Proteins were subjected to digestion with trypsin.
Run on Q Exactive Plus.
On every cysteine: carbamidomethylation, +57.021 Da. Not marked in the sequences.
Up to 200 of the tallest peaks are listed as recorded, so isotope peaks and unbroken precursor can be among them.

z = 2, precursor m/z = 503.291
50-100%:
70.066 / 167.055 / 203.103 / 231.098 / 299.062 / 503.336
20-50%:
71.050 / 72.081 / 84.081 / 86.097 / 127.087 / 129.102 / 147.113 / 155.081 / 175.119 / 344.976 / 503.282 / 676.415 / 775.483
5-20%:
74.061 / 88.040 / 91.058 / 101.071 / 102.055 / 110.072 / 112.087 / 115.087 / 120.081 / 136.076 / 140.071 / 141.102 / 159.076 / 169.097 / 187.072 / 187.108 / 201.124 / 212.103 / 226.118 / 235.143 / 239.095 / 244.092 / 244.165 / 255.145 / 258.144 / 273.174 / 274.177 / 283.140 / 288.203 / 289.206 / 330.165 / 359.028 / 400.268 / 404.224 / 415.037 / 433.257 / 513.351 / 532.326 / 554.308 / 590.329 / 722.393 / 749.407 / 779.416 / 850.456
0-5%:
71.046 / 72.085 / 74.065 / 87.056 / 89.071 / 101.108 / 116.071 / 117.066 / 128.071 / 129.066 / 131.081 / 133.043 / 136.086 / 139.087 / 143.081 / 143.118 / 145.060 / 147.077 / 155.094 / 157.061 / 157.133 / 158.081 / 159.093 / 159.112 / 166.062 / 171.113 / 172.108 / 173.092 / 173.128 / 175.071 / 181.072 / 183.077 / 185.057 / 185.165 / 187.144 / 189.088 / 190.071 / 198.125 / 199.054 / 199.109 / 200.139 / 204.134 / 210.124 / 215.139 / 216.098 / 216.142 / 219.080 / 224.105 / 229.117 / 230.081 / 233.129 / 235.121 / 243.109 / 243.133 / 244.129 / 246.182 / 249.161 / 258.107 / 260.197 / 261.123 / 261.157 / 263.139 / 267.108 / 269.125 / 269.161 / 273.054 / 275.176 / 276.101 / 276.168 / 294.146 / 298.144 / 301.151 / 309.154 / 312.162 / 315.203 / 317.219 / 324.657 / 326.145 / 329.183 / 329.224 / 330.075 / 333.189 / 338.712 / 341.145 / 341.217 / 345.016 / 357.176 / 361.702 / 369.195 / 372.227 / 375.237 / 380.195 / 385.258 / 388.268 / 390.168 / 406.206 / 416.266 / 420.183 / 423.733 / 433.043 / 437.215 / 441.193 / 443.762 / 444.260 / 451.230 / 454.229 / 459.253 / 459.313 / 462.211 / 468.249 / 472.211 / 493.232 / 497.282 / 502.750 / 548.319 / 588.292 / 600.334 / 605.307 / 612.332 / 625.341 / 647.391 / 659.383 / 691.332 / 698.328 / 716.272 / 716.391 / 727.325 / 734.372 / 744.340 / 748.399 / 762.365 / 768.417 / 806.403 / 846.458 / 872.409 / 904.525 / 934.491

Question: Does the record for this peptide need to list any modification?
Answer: No modification to report.

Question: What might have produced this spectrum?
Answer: TEVYIRPK
Conf.: almost certain, 99%

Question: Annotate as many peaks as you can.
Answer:
70.066: immonium P
72.081: immonium V
74.061: a1
84.081: immonium K-NH3
86.097: immonium L/I
101.108: immonium K
102.055: immonium E
112.087: immonium R-NH3
129.102: y1-H2O
136.076: immonium Y
147.113: y1
203.103: a2
231.098: b2
244.165: y2
330.165: b3
338.712: y5 2+
400.268: y3
433.257: internal YIR
443.762: y7-H2O 2+
444.260: y7-H2O 2+ isotope
493.232: b4
513.351: y4
532.326: internal VYIR
659.383: y5-NH3
676.415: y5
775.483: y6
904.525: y7

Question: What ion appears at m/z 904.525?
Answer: Peak at m/z 904.525, assigned y7: the last 7 residues (EVYIRPK), charge 1+.

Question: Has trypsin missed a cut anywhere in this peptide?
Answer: No, none.

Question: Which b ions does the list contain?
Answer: b2, b3 and b4.